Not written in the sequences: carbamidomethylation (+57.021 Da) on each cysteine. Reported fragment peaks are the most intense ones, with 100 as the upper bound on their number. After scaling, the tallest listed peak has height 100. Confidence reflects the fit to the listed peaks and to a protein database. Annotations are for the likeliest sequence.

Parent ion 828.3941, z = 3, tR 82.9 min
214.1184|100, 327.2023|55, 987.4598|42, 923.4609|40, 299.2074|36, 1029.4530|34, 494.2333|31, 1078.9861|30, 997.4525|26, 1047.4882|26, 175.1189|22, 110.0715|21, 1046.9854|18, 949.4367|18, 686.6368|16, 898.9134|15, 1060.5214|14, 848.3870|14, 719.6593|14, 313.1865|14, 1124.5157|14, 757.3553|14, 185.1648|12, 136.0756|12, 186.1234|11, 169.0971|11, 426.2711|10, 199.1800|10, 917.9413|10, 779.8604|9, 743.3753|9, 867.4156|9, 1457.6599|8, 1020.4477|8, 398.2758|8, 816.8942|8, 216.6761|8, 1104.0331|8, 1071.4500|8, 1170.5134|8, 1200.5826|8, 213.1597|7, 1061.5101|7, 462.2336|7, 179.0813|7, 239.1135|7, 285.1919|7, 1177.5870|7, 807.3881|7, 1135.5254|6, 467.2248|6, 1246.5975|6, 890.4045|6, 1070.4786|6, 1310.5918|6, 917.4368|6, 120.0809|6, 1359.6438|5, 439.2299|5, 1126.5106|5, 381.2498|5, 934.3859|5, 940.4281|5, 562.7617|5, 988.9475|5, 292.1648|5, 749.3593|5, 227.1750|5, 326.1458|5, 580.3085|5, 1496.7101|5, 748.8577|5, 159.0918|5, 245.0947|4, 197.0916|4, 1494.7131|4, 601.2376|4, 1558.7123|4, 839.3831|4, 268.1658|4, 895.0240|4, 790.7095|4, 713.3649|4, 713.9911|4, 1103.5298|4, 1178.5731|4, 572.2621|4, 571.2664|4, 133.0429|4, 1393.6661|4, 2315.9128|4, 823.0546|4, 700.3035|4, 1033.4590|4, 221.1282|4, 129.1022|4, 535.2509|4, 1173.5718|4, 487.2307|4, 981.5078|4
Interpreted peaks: y(1) +R 175.1189 | y(3) +YE 467.2248 | y(4) +L 580.3085 | y(5) +Y 743.3753 | y(6) +M(+15.99) 890.4045 | y(7) +P 987.4598 | y(7)++ 494.2333 | y(8) +H 1124.5157 | y(8)++ 562.7617 | y(9) +W 1310.5918 | y(10) +F 1457.6599 | y(11) +T 1558.7123 | y(11)++ 779.8604 | y(12)++ +H 848.3870 | y(13)++ +T 898.9134 | y(14)++ +T 949.4367 | y(15)++ +C 1029.4530 | y(16)++ +V 1078.9861 | y(17)++ +I 1135.5254 | y(17)+++ 757.3553 | b(3) +GGV 214.1184 | b(4) +I 327.2023 | b(5) +V 426.2711 | b(11) 1173.5718 | b(12) +W 1359.6438 | b(13) +H 1496.7101 | b(13)++ 748.8577 | y(7)-CH4SO 923.4609 | y(7)-CH4SO++ 462.2336 | y(8)-CH4SO 1060.5214 | y(9)-CH4SO 1246.5975 | y(10)-CH4SO 1393.6661 | y(11)-CH4SO 1494.7131 | y(12)-H2O++ 839.3831 | y(14)-CH4SO++ 917.4368 | y(14)-H2O++ 940.4281 | y(15)-CH4SO++ 997.4525 | y(15)-H2O++ 1020.4477 | y(16)-CH4SO++ 1046.9854 | y(16)-NH3++ 1070.4786 | y(17)-CH4SO++ 1103.5298 | a(3) 186.1234 | a(4) 299.2074 | a(5) 398.2758 | int VI-CO 185.1648 | int VI 213.1597 | int TH 239.1135 | int PM(+15.99) 245.0947 | int THTF 487.2307 | int HTFW 572.2621 | Imm-H 110.0715 | Imm-F 120.0809 | Imm-C(cam) 133.0429 | Imm-Y 136.0756 | Imm-W 159.0918 | b(13)++ M+1 749.3593 | y(14)-CH4SO++ M+1 917.9413 | y(16)-CH4SO++ M+1 1047.4882 | y(17)-CH4SO++ M+1 1104.0331
Top candidate: GGVIVCTTHTFWHPM(+15.99)YLYER
Posterior probability: 99%
Competing matches: n/a
Theoretical neutral mass: 2482.1562 Da; Precursor mass error: +1.7 ppm; Bonds covered: 16 of 19; Source protein: Transcriptional effector CCR4-related protein (A0A0F7SXL0); Stretches of unproven order: G1-V3, Y18-E19

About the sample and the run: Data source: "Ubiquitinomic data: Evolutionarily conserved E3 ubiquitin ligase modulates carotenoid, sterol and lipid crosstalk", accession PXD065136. This sample is of Phaffia rhodozyma origin. Sample conditions: strain: CBS 6938; genotype: wild type; material: cells; time: 12 h culture; extract: K-ε-GG ubiquitin remnant peptide enrichment. Protein digestion was performed with trypsin. For these measurements the instrument was Q Exactive HF-X and fragmentation was done by HCD.